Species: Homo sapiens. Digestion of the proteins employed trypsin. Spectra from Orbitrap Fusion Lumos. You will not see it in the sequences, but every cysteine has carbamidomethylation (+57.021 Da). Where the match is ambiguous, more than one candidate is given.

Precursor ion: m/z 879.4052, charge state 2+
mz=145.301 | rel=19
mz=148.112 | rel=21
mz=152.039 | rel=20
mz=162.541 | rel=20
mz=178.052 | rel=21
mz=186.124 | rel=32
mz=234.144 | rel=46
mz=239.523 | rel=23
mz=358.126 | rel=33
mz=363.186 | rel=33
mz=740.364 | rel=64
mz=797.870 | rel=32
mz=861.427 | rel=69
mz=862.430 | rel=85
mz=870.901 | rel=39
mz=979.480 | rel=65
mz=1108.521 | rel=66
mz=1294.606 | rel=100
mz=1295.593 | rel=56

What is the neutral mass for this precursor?
(m/z − 1.00728) × 2 = 1756.796 Da.

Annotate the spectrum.
234.144 y2
363.186 y3
979.480 y8
1108.521 y9
1294.606 y10
740.364 y12(2+)
797.870 y13(2+)
870.901 parent-NH3(2+)
186.124 internal-GK

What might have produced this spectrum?
YDGKWEVEEMKESK, probability 0.99

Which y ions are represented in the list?
y2, y3, y8, y9, y10, y12 and y13.